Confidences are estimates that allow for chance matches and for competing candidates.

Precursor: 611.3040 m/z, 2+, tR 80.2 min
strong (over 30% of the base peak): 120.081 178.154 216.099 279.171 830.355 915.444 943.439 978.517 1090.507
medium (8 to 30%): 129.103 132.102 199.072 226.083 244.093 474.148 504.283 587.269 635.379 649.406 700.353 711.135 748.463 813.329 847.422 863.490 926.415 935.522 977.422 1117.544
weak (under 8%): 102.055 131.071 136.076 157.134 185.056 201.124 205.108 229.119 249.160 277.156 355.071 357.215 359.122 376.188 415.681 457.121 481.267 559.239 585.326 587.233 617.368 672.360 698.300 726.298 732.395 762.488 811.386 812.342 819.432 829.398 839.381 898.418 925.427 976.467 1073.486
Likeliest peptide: NEDDLKDIFL
Conf.: confident
Modifications: none
Elemental formula: C54H84N12O20
Theoretical neutral mass: 1220.5925 Da
Error: +0.8 ppm
Intensity explained: 71%
Bonds covered: 7 of 9
From protein: Kinetochore-associated protein 1 (KNTC1, P50748)
Residues: 545-554
Neutral mass: 1220.593 Da
Order taken from the database: N1-E2, K6-D7
Peaks accounted for:
immonium E	102.055
immonium F	120.081
y1	132.102
int DL-CO	201.124
a2	216.099
b2-H2O	226.083
int DL	229.119
b2	244.093
y2	279.171
int DLK	357.215
b3	359.122
int DIF	376.188
b7 2+	415.681
b4-NH3	457.121
b4	474.148
int KDIF	504.283
a5	559.239
b5	587.233
y5-H2O	617.368
y5	635.379
b6-NH3	698.300
y6	748.463
b7-H2O	812.342
b7-NH3	813.329
b7	830.355
y7	863.490
a8	915.444
b8-H2O	925.427
b8-NH3	926.415
b8	943.439
y8	978.517
b9-NH3	1073.486
b9	1090.507

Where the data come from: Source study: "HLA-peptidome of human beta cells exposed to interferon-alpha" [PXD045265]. Source organism: Homo sapiens. Recorded for this sample: strain: ECN90 beta-cell line; material: pancreatic beta cells; treatment: interferon-alpha; fraction: even HPLC fractions pool. Keep in mind that nobody digested this sample with a protease before measuring it. The instrument used was Q Exactive HF.